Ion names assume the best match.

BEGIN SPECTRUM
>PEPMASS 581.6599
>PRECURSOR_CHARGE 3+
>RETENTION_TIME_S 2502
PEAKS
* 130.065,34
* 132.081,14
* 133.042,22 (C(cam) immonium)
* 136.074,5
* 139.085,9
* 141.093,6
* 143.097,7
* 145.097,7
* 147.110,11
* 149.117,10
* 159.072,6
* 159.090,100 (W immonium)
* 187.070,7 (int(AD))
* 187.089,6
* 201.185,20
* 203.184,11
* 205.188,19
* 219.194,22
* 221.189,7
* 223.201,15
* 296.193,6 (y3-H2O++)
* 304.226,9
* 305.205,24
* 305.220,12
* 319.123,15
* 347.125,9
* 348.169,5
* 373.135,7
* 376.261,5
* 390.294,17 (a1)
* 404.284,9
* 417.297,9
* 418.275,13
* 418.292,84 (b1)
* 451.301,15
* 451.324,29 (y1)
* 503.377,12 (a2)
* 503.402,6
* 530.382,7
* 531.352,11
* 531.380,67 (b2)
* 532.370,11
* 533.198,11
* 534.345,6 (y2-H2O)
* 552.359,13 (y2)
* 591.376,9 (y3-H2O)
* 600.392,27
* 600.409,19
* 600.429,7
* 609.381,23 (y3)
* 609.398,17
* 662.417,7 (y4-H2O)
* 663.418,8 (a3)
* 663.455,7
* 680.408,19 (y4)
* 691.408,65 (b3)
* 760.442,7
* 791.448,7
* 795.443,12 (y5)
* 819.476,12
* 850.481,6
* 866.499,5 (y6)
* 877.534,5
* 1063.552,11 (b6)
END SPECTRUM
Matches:
#1 [iTRAQ8plex]-LLC[Carbamidomethyl]WADAGTK[iTRAQ8plex]: 99%
Modifications: an iTRAQ 8-plex tag on the N-terminus, carbamidomethylation on C3 and an iTRAQ 8-plex tag on K10
Chemical formula: C64[13C]14H127N19[15N]2O21S
Theoretical neutral mass: 1741.9647 Da
Precursor mass error: -3.9 ppm
Explained intensity: 51%
Protein's organism: Felis catus
Measured neutral mass: 1741.958 Da
Residues the ladder does not order: none

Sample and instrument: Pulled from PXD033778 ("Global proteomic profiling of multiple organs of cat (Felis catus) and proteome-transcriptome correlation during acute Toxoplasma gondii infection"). This one is from Felis catus. Recorded for this sample: time: 7 days post-infection. Enzyme used for proteolysis: trypsin. The data come from TripleTOF 5600.